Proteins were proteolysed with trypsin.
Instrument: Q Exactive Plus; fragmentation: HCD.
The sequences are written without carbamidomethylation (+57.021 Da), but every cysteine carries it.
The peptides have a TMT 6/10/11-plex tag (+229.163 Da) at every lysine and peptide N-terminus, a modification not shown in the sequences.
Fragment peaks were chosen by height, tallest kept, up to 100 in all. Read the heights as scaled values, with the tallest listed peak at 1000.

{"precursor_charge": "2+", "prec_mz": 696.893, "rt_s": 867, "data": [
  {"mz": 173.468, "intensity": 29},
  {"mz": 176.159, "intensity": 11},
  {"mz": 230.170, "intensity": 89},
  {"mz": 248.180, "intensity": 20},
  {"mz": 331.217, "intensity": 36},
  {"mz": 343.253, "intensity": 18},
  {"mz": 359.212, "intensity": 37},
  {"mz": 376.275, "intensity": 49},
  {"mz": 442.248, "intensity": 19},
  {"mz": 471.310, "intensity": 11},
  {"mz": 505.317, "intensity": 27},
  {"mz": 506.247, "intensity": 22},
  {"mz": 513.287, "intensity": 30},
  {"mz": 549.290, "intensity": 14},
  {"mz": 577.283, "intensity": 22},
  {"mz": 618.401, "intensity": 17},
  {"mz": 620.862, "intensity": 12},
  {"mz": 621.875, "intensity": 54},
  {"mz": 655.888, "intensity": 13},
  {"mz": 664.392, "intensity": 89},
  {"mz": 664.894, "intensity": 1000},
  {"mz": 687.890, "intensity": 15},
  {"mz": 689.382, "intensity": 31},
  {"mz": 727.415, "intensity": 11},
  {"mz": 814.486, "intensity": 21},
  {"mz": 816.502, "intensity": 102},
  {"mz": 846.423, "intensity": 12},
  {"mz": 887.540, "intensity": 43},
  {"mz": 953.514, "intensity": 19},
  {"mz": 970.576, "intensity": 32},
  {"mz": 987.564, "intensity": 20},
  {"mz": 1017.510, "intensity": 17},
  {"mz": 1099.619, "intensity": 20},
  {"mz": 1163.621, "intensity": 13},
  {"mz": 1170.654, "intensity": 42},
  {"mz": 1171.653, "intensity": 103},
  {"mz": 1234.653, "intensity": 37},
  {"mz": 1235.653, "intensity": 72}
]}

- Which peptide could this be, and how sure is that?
  EM(ox)APTIEK
Confidence: very high

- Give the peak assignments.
  230.170 (intact tag), 331.217 (a1), 359.212 (b1), 376.275 (y1), 442.248 (b2-CH4SO), 505.317 (y2), 506.247 (b2), 513.287 (b3-CH4SO), 549.290 (a3), 577.283 (b3), 618.401 (y3), 664.894 (precursor-CH4SO++), 687.890 (precursor-H2O++), 816.502 (y5), 887.540 (y6), 953.514 (b7-CH4SO), 970.576 (y7-CH4SO), 1017.510 (b7)

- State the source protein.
  3-methyl-2-oxobutanoate hydroxymethyltransferase (CTHT_0040620, G0SA12, Chaetomium thermophilum), residues 100 to 107.

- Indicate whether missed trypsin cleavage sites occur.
  None.